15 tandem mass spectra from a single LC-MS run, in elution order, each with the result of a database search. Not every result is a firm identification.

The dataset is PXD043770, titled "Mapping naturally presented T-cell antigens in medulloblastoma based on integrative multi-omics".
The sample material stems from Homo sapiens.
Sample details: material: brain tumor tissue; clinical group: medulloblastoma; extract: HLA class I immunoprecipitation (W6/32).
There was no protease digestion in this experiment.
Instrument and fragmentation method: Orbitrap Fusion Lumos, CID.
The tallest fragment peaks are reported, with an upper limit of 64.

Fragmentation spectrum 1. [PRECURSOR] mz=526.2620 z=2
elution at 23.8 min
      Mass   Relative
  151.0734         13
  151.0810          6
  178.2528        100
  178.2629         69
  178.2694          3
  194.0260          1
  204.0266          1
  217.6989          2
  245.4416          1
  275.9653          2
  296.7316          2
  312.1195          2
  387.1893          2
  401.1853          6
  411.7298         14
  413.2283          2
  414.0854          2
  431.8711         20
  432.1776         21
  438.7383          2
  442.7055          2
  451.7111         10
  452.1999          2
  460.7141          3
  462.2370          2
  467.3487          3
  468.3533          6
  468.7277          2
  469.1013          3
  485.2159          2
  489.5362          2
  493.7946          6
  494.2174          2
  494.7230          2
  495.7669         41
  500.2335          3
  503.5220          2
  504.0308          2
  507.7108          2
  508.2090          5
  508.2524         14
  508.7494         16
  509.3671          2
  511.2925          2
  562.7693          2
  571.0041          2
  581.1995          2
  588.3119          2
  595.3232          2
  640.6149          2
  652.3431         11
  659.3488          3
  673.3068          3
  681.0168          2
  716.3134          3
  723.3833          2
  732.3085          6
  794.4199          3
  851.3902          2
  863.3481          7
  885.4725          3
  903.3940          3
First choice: QEAAGPHQTL - good, 90%
Mass error: +0.0 ppm | Order taken from the database: P6-T9
Matched peaks: 652.3431: y6, 451.7111: b9-H2O++, 401.1853: b8-H2O++, 794.4199: y8, 903.3940: b9-NH3, 673.3068: b7-H2O, 460.7141: b9++, 452.1999: b9-NH3++, 723.3833: y7, 595.3232: y5, 462.2370: y9++, 312.1195: b3-NH3

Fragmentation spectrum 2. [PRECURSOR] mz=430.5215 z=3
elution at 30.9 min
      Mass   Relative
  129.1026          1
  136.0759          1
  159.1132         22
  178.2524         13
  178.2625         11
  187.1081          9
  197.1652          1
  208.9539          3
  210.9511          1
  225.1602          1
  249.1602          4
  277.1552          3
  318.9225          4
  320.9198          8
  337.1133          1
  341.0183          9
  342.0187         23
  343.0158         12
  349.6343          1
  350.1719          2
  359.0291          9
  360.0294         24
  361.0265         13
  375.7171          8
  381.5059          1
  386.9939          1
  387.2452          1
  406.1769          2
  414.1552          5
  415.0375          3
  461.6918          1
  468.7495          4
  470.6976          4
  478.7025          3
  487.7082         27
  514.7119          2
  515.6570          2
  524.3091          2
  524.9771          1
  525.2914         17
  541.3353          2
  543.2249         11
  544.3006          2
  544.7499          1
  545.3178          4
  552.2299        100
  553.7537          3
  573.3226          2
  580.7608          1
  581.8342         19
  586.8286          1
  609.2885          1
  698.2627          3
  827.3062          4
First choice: VSYEM(+15.99)YQWPA - tentative, 60% or none of these - tentative, 40%
Matched peaks: 159.1132: a2, 187.1081: b2, 350.1719: b3, 136.0759: imm Y

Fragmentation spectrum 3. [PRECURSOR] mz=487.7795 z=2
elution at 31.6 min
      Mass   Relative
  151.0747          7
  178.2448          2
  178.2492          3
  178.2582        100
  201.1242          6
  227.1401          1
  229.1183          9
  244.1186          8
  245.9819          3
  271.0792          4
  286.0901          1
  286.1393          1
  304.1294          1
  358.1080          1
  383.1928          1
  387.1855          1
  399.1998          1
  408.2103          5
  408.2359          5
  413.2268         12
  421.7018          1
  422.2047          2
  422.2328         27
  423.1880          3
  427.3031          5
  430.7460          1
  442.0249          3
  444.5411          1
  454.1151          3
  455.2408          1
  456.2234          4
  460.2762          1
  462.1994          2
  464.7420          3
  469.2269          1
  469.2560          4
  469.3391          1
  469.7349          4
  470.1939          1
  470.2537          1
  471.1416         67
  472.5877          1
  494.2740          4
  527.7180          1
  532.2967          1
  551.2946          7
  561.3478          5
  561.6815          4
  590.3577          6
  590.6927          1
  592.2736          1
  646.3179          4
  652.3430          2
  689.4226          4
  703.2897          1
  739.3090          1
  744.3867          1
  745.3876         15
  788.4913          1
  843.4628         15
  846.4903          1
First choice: GEVTKQTVL - firm, 98%
Mass error: +0.0 ppm | Order taken from the database: G1-E2, Q6-T7
Matched peaks: 422.2328: b8++, 843.4628: b8, 413.2268: b8-H2O++, 689.4226: y6, 788.4913: y7, 387.1855: b4, 744.3867: b7, 286.1393: b3, 460.2762: y4

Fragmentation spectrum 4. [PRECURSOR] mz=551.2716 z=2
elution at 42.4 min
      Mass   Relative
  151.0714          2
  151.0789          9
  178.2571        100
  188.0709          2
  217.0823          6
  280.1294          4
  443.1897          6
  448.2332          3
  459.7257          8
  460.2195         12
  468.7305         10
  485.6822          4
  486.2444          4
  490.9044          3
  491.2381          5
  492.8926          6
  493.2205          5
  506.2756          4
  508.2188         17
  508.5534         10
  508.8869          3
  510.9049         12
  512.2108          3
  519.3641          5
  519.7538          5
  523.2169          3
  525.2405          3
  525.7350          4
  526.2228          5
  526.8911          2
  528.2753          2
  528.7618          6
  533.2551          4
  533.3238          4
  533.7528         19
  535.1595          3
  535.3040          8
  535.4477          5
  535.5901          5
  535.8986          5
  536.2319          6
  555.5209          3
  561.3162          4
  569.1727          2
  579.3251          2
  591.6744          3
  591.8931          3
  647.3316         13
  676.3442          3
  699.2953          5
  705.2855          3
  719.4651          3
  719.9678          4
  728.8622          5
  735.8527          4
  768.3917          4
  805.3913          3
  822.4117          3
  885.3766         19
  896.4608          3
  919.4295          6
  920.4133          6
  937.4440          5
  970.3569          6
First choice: QTVHINENF - good, 90%
Mass error: +3.2 ppm | Order taken from the database: Q1-I5, N6-E7
Matched peaks: 460.2195: b8-NH3++, 468.7305: b8++, 459.7257: b8-H2O++, 919.4295: b8-NH3, 561.3162: b5-H2O, 280.1294: y2, 523.2169: y4, 805.3913: b7-NH3, 822.4117: b7, 676.3442: b6-NH3, 448.2332: b4-H2O, 579.3251: b5

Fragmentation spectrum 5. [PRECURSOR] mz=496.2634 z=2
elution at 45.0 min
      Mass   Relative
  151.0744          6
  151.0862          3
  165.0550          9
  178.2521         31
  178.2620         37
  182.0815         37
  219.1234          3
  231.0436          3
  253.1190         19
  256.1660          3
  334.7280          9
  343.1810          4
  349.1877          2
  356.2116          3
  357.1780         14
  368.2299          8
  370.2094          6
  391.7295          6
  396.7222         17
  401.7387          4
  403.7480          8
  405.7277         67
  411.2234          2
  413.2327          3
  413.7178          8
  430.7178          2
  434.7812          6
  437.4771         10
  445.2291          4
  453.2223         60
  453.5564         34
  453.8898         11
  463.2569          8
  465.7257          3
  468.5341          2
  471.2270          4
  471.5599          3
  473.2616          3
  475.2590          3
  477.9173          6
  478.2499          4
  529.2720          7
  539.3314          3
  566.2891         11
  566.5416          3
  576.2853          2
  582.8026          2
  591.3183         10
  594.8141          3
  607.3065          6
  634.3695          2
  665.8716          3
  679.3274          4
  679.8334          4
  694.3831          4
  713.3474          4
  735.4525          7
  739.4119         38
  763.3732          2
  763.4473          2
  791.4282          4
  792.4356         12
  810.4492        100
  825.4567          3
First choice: RIGSDPLAY - good, 90%
Mass error: -1.2 ppm | Order taken from the database: R1-D5, P6-L7
Matched peaks: 810.4492: b8, 405.7277: b8++, 739.4119: b7, 182.0815: y1, 253.1190: y2, 396.7222: b8-H2O++, 792.4356: b8-H2O, 463.2569: y4, 529.2720: b5, 370.2094: b7++

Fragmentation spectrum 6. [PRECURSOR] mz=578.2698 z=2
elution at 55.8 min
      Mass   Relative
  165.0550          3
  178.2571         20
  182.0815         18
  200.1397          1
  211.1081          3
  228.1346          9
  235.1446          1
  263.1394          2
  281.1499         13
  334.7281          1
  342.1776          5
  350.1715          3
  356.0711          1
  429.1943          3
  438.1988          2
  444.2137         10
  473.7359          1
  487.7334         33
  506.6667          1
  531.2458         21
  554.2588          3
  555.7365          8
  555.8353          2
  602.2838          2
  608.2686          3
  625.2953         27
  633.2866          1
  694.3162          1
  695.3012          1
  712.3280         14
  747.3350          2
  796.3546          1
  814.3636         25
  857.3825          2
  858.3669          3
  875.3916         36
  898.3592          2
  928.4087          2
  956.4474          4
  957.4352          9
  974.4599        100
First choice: NLNPDASYVY - firm, 99%
Mass error: +0.6 ppm | Order taken from the database: N1-L2, P4-D5
Matched peaks: 974.4599: b9, 875.3916: b8, 625.2953: b6, 814.3636: y7, 531.2458: y4, 182.0815: y1, 712.3280: b7, 281.1499: y2, 444.2137: y3, 228.1346: b2, 957.4352: b9-NH3, 342.1776: b3, 956.4474: b9-H2O, 608.2686: b6-NH3, 350.1715: SYV internal, 858.3669: b8-NH3, 554.2588: b5, 211.1081: b2-NH3, 928.4087: y8, 857.3825: b8-H2O, 602.2838: y5, 263.1394: y2-H2O, 695.3012: b7-NH3, 796.3546: y7-H2O, 694.3162: b7-H2O, 633.2866: PDASYV internal, 200.1397: a2

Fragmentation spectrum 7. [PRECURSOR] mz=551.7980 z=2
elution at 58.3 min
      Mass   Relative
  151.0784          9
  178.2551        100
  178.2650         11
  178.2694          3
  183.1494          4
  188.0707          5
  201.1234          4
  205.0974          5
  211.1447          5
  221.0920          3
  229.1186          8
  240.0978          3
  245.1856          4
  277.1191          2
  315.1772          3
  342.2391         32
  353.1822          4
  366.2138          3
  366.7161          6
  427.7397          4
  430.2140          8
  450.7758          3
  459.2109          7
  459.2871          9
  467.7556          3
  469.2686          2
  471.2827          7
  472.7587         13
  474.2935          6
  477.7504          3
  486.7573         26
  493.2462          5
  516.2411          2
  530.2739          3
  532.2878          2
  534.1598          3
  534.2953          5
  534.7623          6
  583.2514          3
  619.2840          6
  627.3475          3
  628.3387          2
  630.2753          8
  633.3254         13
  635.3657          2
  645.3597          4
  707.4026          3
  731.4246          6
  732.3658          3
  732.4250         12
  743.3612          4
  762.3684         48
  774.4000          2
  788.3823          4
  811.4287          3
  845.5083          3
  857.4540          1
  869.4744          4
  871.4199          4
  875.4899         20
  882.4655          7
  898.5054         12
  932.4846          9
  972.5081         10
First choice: AVSLIREEW - good, 90%
Mass error: -0.4 ppm | Order taken from the database: A1-V2, S3-L4, R6-E8
Matched peaks: 898.5054: b8, 932.4846: y7, 619.2840: y4, 205.0974: y1, 732.3658: y5
Probably co-isolated: VEKEFEPLL/2 at m/z 552.30, with 229.1186: b2, 245.1856: y2, 342.2391: y3, 471.2827: y4, 633.3254: b5, 762.3684: b6, 875.4899: y7, 972.5081: b8

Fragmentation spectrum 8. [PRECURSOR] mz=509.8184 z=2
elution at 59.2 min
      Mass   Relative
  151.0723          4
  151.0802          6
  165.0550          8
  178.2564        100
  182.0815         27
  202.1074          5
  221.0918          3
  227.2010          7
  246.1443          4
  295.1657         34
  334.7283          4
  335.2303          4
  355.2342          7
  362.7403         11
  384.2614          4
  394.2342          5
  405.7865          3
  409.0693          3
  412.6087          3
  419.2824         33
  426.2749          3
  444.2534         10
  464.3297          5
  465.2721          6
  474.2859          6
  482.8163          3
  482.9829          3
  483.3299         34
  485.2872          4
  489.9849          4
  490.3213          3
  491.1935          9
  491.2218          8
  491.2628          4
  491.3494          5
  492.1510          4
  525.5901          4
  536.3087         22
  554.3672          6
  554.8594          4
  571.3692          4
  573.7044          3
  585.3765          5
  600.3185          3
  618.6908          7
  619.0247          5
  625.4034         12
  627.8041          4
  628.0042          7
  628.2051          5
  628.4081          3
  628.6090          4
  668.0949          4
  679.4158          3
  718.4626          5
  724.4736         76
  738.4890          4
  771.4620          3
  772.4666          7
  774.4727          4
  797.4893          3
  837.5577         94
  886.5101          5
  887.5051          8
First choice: KLAAVAAVLY - firm, 99%
Mass error: -0.0 ppm | Order taken from the database: K1-A4
Matched peaks: 837.5577: b9, 724.4736: b8, 295.1657: y2, 483.3299: b5, 419.2824: b9++, 182.0815: y1, 536.3087: y5, 625.4034: b7, 362.7403: b8++, 355.2342: LAAV internal, 465.2721: y4, 554.3672: b6, 394.2342: y3, 384.2614: b4

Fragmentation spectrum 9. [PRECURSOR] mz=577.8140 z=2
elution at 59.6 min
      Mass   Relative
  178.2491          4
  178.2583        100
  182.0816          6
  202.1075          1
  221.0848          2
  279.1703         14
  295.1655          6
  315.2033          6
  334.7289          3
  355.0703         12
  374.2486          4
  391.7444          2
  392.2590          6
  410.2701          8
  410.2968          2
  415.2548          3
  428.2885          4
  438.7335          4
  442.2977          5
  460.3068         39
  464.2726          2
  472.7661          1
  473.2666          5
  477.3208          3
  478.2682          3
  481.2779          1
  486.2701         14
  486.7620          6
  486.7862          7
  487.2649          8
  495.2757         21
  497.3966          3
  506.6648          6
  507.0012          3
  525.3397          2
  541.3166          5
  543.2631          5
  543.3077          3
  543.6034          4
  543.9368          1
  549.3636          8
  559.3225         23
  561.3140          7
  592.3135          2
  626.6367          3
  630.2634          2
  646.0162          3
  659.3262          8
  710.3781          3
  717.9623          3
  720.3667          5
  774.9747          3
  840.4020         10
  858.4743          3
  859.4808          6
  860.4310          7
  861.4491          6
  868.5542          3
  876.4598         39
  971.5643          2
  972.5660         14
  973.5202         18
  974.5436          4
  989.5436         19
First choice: KTNTFQGVIF - firm, 98%
Mass error: +0.2 ppm | Order taken from the database: K1-F5, G7-V8
Matched peaks: 876.4598: b8, 495.2757: b9++, 989.5436: b9, 279.1703: y2, 486.2701: b9-H2O++, 486.7620: b9-NH3++, 720.3667: b6, 438.7335: b8++, 592.3135: b5

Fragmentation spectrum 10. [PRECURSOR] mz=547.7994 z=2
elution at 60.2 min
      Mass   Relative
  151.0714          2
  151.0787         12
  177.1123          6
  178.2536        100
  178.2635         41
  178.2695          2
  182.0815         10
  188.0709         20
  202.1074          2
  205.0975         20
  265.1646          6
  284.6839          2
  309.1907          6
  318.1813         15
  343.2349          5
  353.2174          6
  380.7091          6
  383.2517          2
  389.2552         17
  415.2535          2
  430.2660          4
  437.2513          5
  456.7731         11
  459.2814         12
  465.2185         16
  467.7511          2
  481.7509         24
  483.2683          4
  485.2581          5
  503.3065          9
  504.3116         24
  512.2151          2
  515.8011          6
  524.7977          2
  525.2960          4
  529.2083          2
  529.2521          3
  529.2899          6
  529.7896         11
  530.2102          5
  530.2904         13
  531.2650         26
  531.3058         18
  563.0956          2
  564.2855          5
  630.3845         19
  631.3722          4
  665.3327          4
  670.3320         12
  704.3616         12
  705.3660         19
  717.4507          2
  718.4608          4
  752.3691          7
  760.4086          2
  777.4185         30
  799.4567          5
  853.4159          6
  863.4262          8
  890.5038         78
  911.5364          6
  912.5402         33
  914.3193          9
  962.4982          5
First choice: KLTSTVM(+15.99)LW - firm, 99%
Mass error: +0.1 ppm | Order taken from the database: K1-L2
Matched peaks: 890.5038: b8, 777.4185: b7, 205.0975: y1, 630.3845: b6, 465.2185: y3, 318.1813: y2, 752.3691: y6, 515.8011: prec-CH4SO++, 853.4159: y7, 343.2349: b3, 564.2855: y4, 430.2660: b4, 665.3327: y5

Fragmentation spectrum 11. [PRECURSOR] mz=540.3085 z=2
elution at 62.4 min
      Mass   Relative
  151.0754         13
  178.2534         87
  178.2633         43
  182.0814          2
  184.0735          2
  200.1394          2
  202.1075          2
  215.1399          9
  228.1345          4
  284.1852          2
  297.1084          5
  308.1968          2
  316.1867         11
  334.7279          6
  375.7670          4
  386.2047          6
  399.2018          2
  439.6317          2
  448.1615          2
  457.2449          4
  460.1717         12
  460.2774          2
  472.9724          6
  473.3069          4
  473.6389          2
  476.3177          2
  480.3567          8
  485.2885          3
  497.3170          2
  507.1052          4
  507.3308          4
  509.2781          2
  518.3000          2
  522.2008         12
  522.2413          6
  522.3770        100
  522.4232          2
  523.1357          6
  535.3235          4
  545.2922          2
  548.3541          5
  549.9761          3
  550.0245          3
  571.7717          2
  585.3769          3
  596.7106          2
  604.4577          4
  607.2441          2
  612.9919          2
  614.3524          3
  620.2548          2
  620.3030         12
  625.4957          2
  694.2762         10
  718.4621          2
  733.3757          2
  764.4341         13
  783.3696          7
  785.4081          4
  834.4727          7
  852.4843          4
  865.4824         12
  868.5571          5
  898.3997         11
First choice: NIPPLTQTPV - good, 90%
Mass error: +0.2 ppm | Order taken from the database: N1-I2, P3-L5, T6-Q7, P9-V10
Matched peaks: 764.4341: b7, 865.4824: b8, 316.1867: y3, 215.1399: y2, 834.4727: y8-H2O, 852.4843: y8, 228.1345: b2, 507.3308: a5, 535.3235: b5, 200.1394: a2, 545.2922: y5, 518.3000: b5-NH3
Probably co-isolated: SLGQSFYDY/2 at m/z 540.24, with 182.0814: y1, 297.1084: y2, 386.2047: b4, 460.1717: y3, 607.2441: y4, 620.3030: b6, 694.2762: y5, 783.3696: b7, 898.3997: b8

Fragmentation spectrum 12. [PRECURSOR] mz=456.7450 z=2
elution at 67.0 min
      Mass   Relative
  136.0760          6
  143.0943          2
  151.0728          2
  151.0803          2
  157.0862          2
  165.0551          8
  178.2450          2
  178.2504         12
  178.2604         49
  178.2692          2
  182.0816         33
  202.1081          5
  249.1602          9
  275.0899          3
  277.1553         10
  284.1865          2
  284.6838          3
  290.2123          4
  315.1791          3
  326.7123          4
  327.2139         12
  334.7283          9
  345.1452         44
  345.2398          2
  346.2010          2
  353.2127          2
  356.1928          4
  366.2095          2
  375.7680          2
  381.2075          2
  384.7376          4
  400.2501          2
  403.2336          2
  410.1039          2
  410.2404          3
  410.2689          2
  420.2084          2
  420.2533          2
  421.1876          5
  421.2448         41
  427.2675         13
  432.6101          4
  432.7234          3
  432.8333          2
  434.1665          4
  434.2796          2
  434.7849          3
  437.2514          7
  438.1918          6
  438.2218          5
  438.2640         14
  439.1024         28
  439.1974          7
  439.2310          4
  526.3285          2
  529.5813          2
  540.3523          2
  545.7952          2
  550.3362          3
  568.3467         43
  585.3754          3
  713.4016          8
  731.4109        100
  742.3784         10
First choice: AVGGGLLYY - good, 90%
Mass error: +0.2 ppm | Order taken from the database: A1-V2, G3-L7
Matched peaks: 731.4109: b8, 345.1452: y2, 568.3467: b7, 182.0816: y1, 742.3784: y7, 277.1553: LY internal, 249.1602: LY-CO internal, 713.4016: b8-H2O, 437.2514: b6-H2O, 136.0760: imm Y, 550.3362: b7-H2O, 540.3523: a7

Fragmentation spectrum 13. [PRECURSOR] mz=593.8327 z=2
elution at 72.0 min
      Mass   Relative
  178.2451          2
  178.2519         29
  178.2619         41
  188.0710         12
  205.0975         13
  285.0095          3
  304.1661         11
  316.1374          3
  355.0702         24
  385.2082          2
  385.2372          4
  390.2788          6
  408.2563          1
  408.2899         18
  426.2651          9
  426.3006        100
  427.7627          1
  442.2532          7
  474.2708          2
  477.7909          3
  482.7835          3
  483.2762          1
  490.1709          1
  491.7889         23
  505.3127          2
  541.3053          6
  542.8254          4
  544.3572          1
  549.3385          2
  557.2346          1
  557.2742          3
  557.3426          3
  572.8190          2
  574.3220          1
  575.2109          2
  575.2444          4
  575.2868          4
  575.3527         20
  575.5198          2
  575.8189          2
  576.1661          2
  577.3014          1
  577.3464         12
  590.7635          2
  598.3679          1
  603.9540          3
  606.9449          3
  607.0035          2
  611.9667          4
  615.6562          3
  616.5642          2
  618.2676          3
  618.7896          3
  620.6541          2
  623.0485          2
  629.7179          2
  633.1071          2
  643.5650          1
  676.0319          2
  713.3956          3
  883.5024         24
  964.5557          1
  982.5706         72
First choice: RSIQLDGLVW - good, 90%
Mass error: +0.2 ppm | Order taken from the database: R1-L5, G7-L8
Matched peaks: 982.5706: b9, 883.5024: b8, 491.7889: b9++, 205.0975: y1, 304.1661: y2, 442.2532: b8++, 713.3956: b6, 482.7835: b9-H2O++, 474.2708: y4, 385.2082: DGLV internal, 964.5557: b9-H2O, 598.3679: b5, 483.2762: b9-NH3++

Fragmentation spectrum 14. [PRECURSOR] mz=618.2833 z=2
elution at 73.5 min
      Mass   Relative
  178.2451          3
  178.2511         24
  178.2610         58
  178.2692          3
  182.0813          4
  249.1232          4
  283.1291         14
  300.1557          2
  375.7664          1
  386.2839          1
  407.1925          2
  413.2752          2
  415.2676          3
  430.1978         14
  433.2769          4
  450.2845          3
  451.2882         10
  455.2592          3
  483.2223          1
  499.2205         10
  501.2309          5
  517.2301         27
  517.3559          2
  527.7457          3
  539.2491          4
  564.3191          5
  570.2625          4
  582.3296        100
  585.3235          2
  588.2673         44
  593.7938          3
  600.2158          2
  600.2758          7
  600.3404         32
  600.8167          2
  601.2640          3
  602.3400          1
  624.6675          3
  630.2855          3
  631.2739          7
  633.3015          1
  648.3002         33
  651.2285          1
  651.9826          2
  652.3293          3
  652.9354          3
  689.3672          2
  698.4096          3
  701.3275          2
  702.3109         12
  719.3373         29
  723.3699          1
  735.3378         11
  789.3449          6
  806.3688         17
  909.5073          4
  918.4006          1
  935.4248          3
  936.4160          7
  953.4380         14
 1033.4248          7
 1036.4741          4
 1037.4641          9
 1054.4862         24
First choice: AIDSNFASFTY - firm, 99%
Mass error: +1.2 ppm | Order taken from the database: A1-D3, S4-N5
Matched peaks: 588.2673: y5, 648.3002: b6, 719.3373: b7, 517.2301: y4, 1054.4862: b10, 806.3688: b8, 953.4380: b9, 430.1978: y3, 283.1291: y2, 702.3109: b7-NH3, 735.3378: y6, 499.2205: y4-H2O, 1037.4641: b10-NH3, 631.2739: b6-NH3, 1033.4248: y9-H2O, 936.4160: y8, 789.3449: b8-NH3, 501.2309: b5, 1036.4741: b10-H2O, 570.2625: y5-H2O, 182.0813: y1, 249.1232: FT internal, 630.2855: b6-H2O, 935.4248: b9-H2O, 701.3275: b7-H2O, 407.1925: ASFT internal, 300.1557: b3, 483.2223: b5-H2O, 918.4006: y8-H2O

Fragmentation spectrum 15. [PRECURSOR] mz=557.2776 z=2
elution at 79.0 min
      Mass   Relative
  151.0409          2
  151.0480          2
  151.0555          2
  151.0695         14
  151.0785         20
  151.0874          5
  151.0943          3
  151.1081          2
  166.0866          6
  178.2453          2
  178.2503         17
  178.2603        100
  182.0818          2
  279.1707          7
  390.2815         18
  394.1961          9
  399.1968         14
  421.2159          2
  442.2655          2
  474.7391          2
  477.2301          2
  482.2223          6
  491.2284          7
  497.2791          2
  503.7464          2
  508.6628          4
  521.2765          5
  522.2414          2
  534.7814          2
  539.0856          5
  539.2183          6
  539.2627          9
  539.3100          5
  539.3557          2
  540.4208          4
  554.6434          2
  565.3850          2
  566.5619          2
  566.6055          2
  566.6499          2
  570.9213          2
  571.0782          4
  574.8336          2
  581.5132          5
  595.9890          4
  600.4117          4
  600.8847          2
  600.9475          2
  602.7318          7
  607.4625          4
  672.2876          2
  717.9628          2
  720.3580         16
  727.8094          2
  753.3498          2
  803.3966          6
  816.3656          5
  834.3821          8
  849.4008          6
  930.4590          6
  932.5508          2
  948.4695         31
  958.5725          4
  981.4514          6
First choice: ISIQDYEVF - good, 95%
Mass error: +1.5 ppm | Order taken from the database: I1-Q4, D5-Y6
Matched peaks: 948.4695: b8, 720.3580: b6, 394.1961: y3, 849.4008: b7, 166.0866: y1, 930.4590: b8-H2O, 672.2876: y5, 442.2655: b4